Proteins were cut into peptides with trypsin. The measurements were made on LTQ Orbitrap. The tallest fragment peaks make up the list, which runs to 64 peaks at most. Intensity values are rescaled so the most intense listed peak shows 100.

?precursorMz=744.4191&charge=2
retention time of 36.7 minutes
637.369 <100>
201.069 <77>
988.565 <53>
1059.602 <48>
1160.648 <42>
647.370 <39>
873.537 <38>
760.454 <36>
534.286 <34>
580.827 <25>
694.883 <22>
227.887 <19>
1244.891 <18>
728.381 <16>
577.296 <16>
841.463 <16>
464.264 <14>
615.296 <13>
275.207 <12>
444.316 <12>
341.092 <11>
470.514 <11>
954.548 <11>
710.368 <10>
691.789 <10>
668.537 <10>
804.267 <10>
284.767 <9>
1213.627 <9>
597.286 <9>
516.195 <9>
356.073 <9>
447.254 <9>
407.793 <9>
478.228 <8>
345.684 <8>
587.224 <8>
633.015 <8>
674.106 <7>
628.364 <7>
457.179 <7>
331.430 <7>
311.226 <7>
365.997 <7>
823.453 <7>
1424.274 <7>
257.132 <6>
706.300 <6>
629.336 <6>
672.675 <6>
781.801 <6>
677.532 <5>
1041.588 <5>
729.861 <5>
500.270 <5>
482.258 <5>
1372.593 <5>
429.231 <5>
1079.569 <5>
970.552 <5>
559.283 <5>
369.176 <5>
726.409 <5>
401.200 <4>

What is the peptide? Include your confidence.
VDITADIILSGDKK (99%)

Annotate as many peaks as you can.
{"y2": 275.207, "internal-DITA": 401.200, "b4": 429.231, "y4": 447.254, "b5-H2O": 482.258, "b5": 500.270, "y5": 534.286, "y11^2+": 580.827, "b6-H2O": 597.286, "b6": 615.296, "y12-H2O^2+": 628.364, "y12^2+": 637.369, "y6": 647.370, "y13^2+": 694.883, "b7-H2O": 710.368, "b7": 728.381, "y7": 760.454, "b8-H2O": 823.453, "b8": 841.463, "y8": 873.537, "b9": 954.548, "y9-H2O": 970.552, "y9": 988.565, "b10": 1041.588, "y10": 1059.602, "y11": 1160.648, "b12": 1213.627}

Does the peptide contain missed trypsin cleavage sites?
Missed cleavage count: 1; located after K13.

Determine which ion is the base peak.
The ion observed at m/z 637.369 is y12^2+. It represents the last 12 residues (ITADIILSGDKK), charge 2+.

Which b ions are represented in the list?
b4, b5, b6, b7, b8, b9, b10 and b12.

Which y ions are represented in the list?
y2, y4, y5, y6, y7, y8, y9, y10, y11, y12 and y13.